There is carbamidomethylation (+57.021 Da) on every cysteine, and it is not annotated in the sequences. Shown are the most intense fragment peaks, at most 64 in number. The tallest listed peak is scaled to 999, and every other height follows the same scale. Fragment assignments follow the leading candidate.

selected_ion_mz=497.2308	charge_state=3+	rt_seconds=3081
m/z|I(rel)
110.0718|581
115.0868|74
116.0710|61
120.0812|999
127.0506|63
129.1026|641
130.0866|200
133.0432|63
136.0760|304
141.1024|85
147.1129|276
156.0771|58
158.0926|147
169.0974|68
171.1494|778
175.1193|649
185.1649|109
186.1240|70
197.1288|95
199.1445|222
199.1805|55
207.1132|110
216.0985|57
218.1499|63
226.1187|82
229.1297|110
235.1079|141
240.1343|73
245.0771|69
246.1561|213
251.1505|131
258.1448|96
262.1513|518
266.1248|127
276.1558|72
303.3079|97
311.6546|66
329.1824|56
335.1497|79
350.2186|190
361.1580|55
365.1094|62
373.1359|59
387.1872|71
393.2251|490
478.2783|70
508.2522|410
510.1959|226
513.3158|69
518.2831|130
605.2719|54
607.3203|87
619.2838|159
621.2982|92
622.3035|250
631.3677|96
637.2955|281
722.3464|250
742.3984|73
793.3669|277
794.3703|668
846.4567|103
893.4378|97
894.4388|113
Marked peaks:
175.1193: y1
246.1561: y2
393.2251: y3
508.2522: y4
637.2955: y5
350.2186: b3
478.2783: b4
607.3203: b5
722.3464: b6
158.0926: y1-NH3
229.1297: y2-NH3
619.2838: y5-H2O
185.1649: a2
373.1359: internal QED
510.1959: internal HQED
110.0718: imm(H)
120.0812: imm(F)
Plausible peptides: {"VLHQEDMEDFAR": "99%"}
Calculated mass: 1488.6667 Da
Precursor error: +2.6 ppm
Bonds covered: 9 of 11
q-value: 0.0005
Protein's organism: Mus musculus
Precursor neutral mass: 1488.671 Da

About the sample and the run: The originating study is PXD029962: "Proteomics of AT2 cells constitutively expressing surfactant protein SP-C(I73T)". Species sampled: Mus musculus. The sample: strain: C57BL/6J; material: isolated lung alveolar type 2 cells; genotype: Sftpc I73T knock-in (I73T/CreERT). Digestion protease: trypsin. Acquisition: HCD on Q Exactive HF.